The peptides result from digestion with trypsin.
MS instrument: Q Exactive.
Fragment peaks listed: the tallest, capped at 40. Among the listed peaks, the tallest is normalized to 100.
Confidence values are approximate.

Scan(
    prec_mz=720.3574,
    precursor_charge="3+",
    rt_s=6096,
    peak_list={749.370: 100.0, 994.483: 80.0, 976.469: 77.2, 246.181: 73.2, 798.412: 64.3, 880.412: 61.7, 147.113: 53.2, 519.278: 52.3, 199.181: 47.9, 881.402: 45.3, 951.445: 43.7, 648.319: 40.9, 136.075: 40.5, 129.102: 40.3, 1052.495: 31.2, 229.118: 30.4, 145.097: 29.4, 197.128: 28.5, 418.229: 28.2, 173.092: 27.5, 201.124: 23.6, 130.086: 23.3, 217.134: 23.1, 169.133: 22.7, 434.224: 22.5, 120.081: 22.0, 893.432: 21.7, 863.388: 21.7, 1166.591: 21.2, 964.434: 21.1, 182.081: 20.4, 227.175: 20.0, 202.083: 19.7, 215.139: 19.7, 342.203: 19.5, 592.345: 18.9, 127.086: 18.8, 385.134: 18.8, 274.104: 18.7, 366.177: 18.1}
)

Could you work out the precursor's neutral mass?
The m/z less the proton mass (1.00728), all multiplied by 3, is 2158.050 Da.

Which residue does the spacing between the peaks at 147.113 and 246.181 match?
Taking the difference yields 99.068, in agreement with valine (V), residue mass 99.068.

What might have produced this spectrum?
ILDLHEDGTITAMTETGDVK (confidence 0.99)

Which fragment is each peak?
y1 147.113, y2 246.181, y4 418.229, y5 519.278, y6 648.319, y7 749.370, y8 880.412, y9 951.445, y10 1052.495, b2 227.175, b3 342.203, b5 592.345, b8 893.432, b9 994.483, y1-H2O 129.102, y1-NH3 130.086, y7-H2O 2+ 366.177, y8-NH3 863.388, b9-H2O 976.469, a2 199.181, TA-CO internal 145.097, TA internal 173.092, TI-H2O internal 197.128, LD-CO internal 201.124, TI internal 215.139, LD internal 229.118, DGT internal 274.104

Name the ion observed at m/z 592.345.
mz=592.345; ion=b5; description=the first 5 residues (ILDLH), charge 1+

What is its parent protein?
Woronin body major protein hexA (hexA, Q4WUL0, Aspergillus fumigatus), residues 468 to 487.

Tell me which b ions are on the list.
b2, b3, b5, b8 and b9.